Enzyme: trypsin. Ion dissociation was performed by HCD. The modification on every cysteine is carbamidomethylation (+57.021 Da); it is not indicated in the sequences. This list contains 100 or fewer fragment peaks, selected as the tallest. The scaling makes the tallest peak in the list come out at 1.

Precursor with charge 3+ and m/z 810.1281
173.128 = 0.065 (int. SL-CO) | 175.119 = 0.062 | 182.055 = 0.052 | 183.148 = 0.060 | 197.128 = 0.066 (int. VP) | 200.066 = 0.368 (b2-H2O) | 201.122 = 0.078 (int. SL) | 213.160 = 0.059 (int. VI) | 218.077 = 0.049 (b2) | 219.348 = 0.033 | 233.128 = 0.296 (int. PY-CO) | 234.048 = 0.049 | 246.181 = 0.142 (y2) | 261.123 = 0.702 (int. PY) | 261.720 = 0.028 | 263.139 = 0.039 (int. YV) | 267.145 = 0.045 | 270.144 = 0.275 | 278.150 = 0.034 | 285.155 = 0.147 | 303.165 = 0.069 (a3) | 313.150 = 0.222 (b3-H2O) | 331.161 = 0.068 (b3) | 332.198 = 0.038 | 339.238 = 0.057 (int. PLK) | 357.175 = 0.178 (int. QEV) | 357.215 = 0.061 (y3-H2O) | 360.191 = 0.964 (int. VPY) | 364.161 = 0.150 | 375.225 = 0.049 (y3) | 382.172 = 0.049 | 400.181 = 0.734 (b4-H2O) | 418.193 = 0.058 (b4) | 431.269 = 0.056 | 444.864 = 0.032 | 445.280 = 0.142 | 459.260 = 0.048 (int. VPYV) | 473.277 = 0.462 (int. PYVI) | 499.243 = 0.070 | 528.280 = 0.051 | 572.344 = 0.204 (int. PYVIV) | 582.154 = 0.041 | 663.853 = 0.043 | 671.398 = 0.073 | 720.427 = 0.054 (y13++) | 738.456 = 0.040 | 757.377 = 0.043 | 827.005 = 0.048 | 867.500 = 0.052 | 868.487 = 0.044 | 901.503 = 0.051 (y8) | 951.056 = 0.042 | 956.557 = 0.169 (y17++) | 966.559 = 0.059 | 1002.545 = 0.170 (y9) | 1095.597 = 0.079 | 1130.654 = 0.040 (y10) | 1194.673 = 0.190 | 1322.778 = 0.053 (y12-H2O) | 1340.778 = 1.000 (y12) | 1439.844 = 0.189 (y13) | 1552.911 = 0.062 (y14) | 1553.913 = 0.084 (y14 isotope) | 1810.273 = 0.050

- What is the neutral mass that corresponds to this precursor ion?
  By the relation M = (m/z − 1.00728) × 3, M is 2427.362 Da.

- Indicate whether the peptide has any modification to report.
  Yes (carbamylation on the N-terminus).

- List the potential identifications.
  - [Carbamyl]-SSLSVPYVIVPLKTGLQEVEVK (confidence 0.99)

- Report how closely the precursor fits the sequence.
  The mass error is 0.0 ppm, as the calculated m/z is 810.1281.

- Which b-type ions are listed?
  b2, b3 and b4.